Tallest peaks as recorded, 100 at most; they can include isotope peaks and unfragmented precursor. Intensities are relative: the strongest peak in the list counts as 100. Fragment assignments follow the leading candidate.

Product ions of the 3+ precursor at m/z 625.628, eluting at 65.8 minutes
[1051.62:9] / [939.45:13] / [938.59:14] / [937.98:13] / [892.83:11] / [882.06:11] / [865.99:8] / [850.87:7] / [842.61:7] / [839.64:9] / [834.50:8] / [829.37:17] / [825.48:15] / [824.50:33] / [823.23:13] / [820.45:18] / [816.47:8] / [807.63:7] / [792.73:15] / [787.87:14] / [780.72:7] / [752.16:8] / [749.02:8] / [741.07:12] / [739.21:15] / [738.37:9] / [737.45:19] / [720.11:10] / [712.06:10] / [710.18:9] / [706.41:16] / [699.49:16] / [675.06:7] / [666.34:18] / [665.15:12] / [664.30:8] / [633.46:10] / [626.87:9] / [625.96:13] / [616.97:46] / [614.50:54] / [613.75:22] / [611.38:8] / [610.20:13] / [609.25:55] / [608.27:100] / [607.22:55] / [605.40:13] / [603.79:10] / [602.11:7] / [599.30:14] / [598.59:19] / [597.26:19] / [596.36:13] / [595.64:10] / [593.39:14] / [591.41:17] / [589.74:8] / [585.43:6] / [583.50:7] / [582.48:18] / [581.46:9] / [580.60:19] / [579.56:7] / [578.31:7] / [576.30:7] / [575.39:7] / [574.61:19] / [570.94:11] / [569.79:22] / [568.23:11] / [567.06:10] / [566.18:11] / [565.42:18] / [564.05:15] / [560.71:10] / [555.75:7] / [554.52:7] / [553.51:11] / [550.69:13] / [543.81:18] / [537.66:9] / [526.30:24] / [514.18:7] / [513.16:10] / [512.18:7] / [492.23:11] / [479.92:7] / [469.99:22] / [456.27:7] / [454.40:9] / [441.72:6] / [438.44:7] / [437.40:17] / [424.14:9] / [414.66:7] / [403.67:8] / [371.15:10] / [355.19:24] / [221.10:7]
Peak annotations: y3 +YVR (437.40), y5 +NW (737.45), y6 +S (824.50), b8 (938.59), b9 +L (1051.62), b9++ (526.30), b10++ +S (569.79), b12++ +NW (720.11), b14++ +YV (850.87), y4-H2O (605.40), y5 13C (738.37), y6 13C (825.48)
Peptide candidates: {"AM[Oxidation]DKFVDDLSNWYVR": 0.99}
Calculated mass: 1873.8669 Da; Intensity explained: 13%; Organism: Butyrivibrio fibrisolvens; Precursor neutral mass: 1873.862 Da

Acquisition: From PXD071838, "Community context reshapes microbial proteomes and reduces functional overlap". The proteins had been digested by trypsin. Note that fragmentation was by CID. Low-resolution MS/MS; allow 0.5 m/z on fragment masses.